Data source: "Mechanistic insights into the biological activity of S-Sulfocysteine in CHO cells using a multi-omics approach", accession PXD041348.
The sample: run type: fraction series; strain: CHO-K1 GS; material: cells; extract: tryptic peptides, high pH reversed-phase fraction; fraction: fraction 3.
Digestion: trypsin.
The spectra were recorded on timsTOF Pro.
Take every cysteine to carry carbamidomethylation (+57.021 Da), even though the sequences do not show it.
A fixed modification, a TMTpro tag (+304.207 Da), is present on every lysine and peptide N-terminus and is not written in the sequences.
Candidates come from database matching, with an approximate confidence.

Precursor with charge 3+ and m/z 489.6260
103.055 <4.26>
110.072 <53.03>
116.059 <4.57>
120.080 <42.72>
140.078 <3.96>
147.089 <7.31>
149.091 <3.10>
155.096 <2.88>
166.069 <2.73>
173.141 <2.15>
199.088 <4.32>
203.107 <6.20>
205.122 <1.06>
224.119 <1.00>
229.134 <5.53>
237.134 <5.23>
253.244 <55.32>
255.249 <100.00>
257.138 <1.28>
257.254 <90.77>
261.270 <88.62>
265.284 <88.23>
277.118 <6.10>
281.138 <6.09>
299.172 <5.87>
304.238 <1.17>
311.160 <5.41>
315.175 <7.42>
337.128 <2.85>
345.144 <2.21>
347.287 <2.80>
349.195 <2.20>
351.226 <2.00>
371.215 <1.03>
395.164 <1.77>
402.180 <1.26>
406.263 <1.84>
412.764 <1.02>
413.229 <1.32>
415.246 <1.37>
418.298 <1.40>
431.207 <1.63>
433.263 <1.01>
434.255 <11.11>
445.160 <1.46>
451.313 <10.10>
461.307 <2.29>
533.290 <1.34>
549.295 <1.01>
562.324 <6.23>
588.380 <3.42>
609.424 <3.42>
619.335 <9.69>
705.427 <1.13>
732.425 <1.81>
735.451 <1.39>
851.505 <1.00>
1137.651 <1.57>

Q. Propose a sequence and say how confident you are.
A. EQGLFHK
Posterior probability: 98%

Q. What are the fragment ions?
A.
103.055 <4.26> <none>
110.072 <53.03> <immonium H>
116.059 <4.57> <none>
120.080 <42.72> <immonium F>
140.078 <3.96> <none>
147.089 <7.31> <none>
149.091 <3.10> <none>
155.096 <2.88> <none>
166.069 <2.73> <none>
173.141 <2.15> <none>
199.088 <4.32> <none>
203.107 <6.20> <none>
205.122 <1.06> <none>
224.119 <1.00> <none>
229.134 <5.53> <none>
237.134 <5.23> <none>
253.244 <55.32> <none>
255.249 <100.00> <none>
257.138 <1.28> <none>
257.254 <90.77> <none>
261.270 <88.62> <none>
265.284 <88.23> <none>
277.118 <6.10> <none>
281.138 <6.09> <none>
299.172 <5.87> <QGL internal>
304.238 <1.17> <none>
311.160 <5.41> <none>
315.175 <7.42> <none>
337.128 <2.85> <none>
345.144 <2.21> <none>
347.287 <2.80> <none>
349.195 <2.20> <none>
351.226 <2.00> <none>
371.215 <1.03> <none>
395.164 <1.77> <none>
402.180 <1.26> <none>
406.263 <1.84> <a1>
412.764 <1.02> <none>
413.229 <1.32> <none>
415.246 <1.37> <none>
418.298 <1.40> <none>
431.207 <1.63> <none>
433.263 <1.01> <none>
434.255 <11.11> <b1>
445.160 <1.46> <none>
451.313 <10.10> <y1>
461.307 <2.29> <none>
533.290 <1.34> <none>
549.295 <1.01> <none>
562.324 <6.23> <b2>
588.380 <3.42> <y2>
609.424 <3.42> <none>
619.335 <9.69> <b3>
705.427 <1.13> <none>
732.425 <1.81> <b4>
735.451 <1.39> <y3>
851.505 <1.00> <none>
1137.651 <1.57> <none>

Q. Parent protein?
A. Vacuolar protein sorting 13C (A0A8C2M076), residues 3682 to 3688; it is shared, with other genes numbering 2.